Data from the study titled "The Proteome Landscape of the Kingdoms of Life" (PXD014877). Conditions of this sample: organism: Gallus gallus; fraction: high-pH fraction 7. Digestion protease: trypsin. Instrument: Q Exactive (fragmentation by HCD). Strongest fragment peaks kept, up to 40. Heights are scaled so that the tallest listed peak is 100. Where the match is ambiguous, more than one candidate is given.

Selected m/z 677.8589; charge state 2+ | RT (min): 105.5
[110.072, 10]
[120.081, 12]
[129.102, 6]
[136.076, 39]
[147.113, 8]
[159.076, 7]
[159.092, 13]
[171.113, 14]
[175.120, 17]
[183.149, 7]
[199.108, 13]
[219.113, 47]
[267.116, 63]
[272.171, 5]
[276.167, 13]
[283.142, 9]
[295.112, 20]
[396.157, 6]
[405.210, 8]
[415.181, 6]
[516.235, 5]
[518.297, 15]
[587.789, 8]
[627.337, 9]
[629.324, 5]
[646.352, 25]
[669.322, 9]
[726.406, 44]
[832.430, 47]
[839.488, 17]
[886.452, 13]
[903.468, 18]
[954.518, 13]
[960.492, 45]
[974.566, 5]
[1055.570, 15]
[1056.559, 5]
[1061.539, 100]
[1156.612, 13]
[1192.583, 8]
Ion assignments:
110.072,immonium H
120.081,immonium F
171.113,a2
175.120,y1
199.108,b2
415.181,int. PTTD
516.235,b5
627.337,y11 2+
726.406,y6
839.488,y7
954.518,y8
1055.570,y9
1156.612,y10
Call: TPTTDLPLGHFR
Confidence: 99%
Modified residues: none
Chemical formula: C61H95N17O18
Theoretical neutral mass: 1353.7041 Da
Precursor error: -0.6 ppm
Matched intensity: 25%
Bonds covered: 7 of 11
Peptide ends: one end was not made by the enzyme
Order taken from the database: P7-F11